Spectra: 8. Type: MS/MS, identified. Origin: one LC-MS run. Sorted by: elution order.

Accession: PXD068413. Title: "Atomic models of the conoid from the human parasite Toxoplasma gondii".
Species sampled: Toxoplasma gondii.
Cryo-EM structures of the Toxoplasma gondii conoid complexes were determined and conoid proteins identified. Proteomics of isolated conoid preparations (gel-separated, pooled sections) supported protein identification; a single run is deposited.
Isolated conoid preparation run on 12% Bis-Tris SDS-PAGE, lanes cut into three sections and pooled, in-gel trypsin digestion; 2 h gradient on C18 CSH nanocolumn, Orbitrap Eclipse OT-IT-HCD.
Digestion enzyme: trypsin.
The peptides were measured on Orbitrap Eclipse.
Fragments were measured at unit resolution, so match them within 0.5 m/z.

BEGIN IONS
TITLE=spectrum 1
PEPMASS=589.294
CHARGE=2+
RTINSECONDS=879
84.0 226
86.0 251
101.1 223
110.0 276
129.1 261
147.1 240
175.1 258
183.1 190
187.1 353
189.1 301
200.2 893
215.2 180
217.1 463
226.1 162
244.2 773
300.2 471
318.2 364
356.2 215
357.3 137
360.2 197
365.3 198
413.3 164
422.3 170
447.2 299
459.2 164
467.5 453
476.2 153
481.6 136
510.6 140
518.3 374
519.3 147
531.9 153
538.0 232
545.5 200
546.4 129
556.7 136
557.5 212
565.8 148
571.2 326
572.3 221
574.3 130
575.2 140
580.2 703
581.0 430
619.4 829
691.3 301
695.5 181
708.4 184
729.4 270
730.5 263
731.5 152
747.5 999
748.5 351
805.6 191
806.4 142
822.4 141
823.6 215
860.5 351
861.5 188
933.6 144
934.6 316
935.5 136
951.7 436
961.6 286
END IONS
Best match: SETLQTASQGR (very strong, 99%)
Mods: none
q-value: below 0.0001
Peaks accounted for: {"L/I immonium": 86.0, "y1+": 175.1, "a2+": 189.1, "y2-NH3+": 215.2, "b2+": 217.1, "b3-H2O+": 300.2, "b3+": 318.2, "y3+": 360.2, "b4-H2O+": 413.3, "y4+": 447.2, "y9++": 481.6, "y5+": 518.3, "y5+ isotope": 519.3, "precursor-H2O++": 580.2, "y6+": 619.4, "y7-H2O+": 729.4, "y7+": 747.5, "y7+ isotope": 748.5, "y8+": 860.5, "y8+ isotope": 861.5, "y9+": 961.6}

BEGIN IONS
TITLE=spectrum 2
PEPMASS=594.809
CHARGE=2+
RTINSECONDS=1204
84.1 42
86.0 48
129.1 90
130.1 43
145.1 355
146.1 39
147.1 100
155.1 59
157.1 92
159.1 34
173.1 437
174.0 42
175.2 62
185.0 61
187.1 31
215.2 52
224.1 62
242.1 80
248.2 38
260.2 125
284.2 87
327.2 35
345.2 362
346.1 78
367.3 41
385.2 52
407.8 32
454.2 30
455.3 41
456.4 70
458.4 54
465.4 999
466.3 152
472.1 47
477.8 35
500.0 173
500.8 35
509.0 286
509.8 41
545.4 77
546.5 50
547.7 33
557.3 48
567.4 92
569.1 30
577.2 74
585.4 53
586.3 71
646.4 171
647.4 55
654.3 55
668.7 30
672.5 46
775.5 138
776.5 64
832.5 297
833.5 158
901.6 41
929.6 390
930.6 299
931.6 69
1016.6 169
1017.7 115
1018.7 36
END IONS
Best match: TASPGETSLPTK (very strong, 99%)
Mods: none
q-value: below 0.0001
Peaks accounted for: {"y1-H2O+": 129.1, "a2+": 145.1, "y1+": 147.1, "b2-H2O+": 155.1, "b2+": 173.1, "b3-H2O+": 242.1, "y2+": 248.2, "b3+": 260.2, "y3+": 345.2, "y4+": 458.4, "y9++": 465.4, "y10-H2O++": 500.0, "y10++": 509.0, "y5+": 545.4, "y6+": 646.4, "y6+ isotope": 647.4, "y7+": 775.5, "y7+ isotope": 776.5, "y8+": 832.5, "y8+ isotope": 833.5, "y9+": 929.6, "y10+": 1016.6, "y10+ isotope": 1017.7}

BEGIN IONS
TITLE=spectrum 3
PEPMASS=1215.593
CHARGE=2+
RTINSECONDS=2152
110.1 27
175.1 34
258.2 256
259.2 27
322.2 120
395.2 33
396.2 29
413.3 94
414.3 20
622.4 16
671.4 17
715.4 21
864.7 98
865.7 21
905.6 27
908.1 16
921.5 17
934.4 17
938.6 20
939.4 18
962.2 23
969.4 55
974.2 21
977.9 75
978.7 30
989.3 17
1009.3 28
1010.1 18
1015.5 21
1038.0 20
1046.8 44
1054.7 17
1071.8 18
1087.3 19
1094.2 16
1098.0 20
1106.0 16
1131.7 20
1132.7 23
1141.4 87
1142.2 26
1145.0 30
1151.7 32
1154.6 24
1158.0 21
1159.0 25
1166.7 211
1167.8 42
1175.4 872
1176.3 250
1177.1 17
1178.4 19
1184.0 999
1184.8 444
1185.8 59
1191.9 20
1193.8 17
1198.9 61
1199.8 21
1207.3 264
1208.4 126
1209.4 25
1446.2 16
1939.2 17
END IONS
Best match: QFHPEGLEAQAPRPHQGLDM[Oxidation]R (strong, 90%)
Mods: oxidation on M20
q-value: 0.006
Peaks accounted for: {"H immonium": 110.1, "y1+": 175.1, "b2-H2O+": 258.2, "y2+": 322.2, "b3-H2O+": 395.2, "b3+": 413.3, "b3+ isotope": 414.3, "b8-NH3+": 921.5, "b8+": 938.6, "y8+": 969.4, "y20++": 1151.7}

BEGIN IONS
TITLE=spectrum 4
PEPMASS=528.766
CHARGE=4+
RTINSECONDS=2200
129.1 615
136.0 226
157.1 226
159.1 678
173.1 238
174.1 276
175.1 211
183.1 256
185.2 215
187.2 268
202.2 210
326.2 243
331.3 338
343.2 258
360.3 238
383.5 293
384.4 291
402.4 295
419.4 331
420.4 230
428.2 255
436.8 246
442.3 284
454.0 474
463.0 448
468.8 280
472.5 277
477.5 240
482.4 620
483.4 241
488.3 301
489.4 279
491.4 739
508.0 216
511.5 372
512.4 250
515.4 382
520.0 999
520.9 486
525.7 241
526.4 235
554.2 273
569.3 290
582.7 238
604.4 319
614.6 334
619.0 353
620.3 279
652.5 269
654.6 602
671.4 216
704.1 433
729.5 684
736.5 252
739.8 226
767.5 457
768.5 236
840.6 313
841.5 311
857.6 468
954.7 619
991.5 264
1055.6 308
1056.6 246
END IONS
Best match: TGEQIRVEHWAVAM[Oxidation]QQGR (very strong, 99%)
Mods: oxidation on M14
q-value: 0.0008
Peaks accounted for: {"y1-H2O+": 157.1, "b6++ or y3-NH3+": 343.2, "y3+": 360.3, "b11+++": 436.8, "y4+": 488.3, "b9++": 525.7, "b10++": 619.0, "b11++": 654.6, "y17+++": 671.4, "b12++": 704.1, "b13++": 739.8}

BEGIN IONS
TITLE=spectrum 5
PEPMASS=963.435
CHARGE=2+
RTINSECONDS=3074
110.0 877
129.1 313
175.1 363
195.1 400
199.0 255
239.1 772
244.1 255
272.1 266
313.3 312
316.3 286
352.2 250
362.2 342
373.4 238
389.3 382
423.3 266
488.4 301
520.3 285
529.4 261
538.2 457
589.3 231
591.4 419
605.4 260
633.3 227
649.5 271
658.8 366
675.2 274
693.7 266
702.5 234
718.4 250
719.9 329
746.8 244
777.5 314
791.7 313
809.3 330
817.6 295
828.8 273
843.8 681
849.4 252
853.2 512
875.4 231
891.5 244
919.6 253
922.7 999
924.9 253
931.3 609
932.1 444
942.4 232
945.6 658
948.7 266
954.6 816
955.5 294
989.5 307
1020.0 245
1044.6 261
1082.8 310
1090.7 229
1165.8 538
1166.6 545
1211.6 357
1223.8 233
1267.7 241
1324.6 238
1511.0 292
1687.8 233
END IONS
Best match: HTIADIEYTC[Carbamidomethyl]EGM[Oxidation]LEK (strong, 90%)
Mods: carbamidomethylation on C10 and oxidation on M13
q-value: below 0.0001
Peaks accounted for: {"y1-H2O+": 129.1, "b2+": 239.1, "b3+": 352.2, "y3+": 389.3, "b4+": 423.3, "b5-H2O+": 520.3, "b5+": 538.2, "b6-H2O+": 633.3, "precursor-H2O++": 954.6, "b9+": 1044.6, "y14+": 1687.8}

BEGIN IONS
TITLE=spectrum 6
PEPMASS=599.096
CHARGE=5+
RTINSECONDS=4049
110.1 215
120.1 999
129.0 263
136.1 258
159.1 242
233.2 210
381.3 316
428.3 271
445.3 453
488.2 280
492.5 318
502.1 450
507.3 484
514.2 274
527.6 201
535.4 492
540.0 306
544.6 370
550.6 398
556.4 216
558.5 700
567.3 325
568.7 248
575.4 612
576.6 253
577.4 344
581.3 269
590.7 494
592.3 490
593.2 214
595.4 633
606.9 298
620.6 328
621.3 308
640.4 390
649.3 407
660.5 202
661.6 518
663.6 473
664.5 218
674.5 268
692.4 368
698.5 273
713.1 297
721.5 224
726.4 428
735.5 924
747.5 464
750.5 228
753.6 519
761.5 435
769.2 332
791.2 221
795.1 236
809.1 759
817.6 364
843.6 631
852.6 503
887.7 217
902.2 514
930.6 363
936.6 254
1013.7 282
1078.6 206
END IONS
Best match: RTDDEEAGKIPLPTFGDAPPHSPEWTK (strong, 90%)
Mods: none
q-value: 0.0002
Peaks accounted for: {"H immonium": 110.1, "F immonium": 120.1, "a1+ or y1-H2O+": 129.0, "W immonium": 159.1, "b4+": 488.2, "b9++": 502.1, "y15+++": 556.4, "b10++": 558.5, "y10++": 575.4, "b11++": 606.9, "y5+": 660.5, "b12++": 663.6, "y6+": 747.5, "y9+": 1078.6}

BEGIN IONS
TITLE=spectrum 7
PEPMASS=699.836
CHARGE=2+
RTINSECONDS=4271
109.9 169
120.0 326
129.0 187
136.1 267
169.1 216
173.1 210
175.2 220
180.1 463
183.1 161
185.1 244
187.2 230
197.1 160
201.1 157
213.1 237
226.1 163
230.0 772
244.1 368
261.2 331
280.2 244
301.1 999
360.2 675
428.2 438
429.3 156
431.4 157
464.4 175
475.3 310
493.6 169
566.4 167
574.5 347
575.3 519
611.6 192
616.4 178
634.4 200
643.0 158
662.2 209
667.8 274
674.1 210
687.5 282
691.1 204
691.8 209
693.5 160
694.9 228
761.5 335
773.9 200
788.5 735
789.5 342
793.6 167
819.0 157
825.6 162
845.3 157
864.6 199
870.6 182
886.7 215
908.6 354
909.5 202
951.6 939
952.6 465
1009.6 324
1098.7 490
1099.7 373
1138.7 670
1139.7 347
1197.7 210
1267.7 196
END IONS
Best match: DNAFYTLVDGQR (very strong, 99%)
Mods: none
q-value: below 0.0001
Peaks accounted for: {"F immonium": 120.0, "Y immonium": 136.1, "y1+": 175.2, "b2-NH3+": 213.1, "b2+": 230.0, "b3+": 301.1, "y3+": 360.2, "y4+": 475.3, "y5+": 574.5, "y6+": 687.5, "precursor-H2O++": 691.1, "y7+": 788.5, "y7+ isotope": 789.5, "b7+": 825.6, "y8+": 951.6, "y8+ isotope": 952.6, "y9+": 1098.7, "y9+ isotope": 1099.7}

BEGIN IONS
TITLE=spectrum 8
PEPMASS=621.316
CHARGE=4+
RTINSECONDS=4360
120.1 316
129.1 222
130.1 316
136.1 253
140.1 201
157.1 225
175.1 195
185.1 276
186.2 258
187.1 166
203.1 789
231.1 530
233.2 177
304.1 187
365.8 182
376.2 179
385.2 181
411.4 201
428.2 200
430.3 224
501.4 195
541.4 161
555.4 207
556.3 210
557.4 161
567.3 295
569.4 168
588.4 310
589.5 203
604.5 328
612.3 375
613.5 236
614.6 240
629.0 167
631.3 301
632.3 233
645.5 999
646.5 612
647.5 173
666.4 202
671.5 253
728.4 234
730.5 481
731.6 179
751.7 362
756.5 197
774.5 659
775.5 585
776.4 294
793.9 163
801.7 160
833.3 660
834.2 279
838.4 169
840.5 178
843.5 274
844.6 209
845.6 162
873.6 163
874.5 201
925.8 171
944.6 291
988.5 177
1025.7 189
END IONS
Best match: TESDTVGKPLLGGPWTLVDM[Oxidation]HGR (very strong, 99%)
Mods: oxidation on M20
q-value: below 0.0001
Peaks accounted for: {"y1-H2O+": 157.1, "y1+": 175.1, "a2+": 203.1, "b2+": 231.1, "y6++": 365.8, "y5+": 631.3, "y12++": 671.5, "y6+": 730.5, "y6+ isotope": 731.6, "y21+++": 751.7, "y15++": 833.3, "y7+": 843.5, "y17++": 925.8, "y8+": 944.6, "y19++": 1025.7}